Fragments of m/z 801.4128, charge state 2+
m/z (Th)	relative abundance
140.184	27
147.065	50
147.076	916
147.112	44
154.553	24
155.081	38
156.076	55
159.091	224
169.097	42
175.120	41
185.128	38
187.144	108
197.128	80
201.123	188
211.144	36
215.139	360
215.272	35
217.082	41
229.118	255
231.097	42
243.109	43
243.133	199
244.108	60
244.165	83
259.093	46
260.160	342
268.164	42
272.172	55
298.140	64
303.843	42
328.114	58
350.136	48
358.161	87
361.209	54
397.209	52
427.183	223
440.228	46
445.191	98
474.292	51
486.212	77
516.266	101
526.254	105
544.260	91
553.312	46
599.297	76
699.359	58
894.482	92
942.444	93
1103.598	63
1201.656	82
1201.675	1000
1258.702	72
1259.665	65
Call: VEESVVNQGWITLQ
Probability: 0.99
Molecular formula: C71H112N18O24
Monoisotopic mass: 1600.8097 Da
Precursor error: +0.8 ppm
Intensity explained: 61%
Taxon: Escherichia coli
Measured neutral mass: 1600.811 Da
Cleavage: one end was not made by the enzyme
Stretches of unproven order: V1-E2, V6-G9
Ions assigned: 147.076 [y1] | 159.091 [immonium W] | 187.144 [internal IT-CO] | 197.128 [internal IT-H2O] | 201.123 [a2] | 215.139 [internal IT] | 217.082 [internal ES] | 229.118 [b2] | 231.097 [internal EE-CO] | 243.109 [internal NQ] | 243.133 [y2-NH3] | 244.108 [internal GW] | 259.093 [internal EE] | 260.160 [y2] | 358.161 [b3] | 361.209 [y3] | 427.183 [b4-H2O] | 445.191 [b4] | 474.292 [y4] | 486.212 [internal NQGW] | 516.266 [a5] | 526.254 [b5-H2O] | 544.260 [b5] | 942.444 [b9]

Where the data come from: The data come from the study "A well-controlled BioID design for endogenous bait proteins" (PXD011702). Sample source (organism): Homo sapiens. Sample conditions: strain: HCT116; material: cells; treatment: doxorubicin and biotin; dose: doxorubicin 1 µM; biotin 50 µM; time: 24 h; medium: McCoy's 5A with dialyzed FBS; extract: streptavidin enrichment of biotinylated proteins. Protease used: trypsin. MS/MS acquired on Q Exactive. Fragment m/z values are singly charged equivalents where a charge could be assigned, and as recorded otherwise.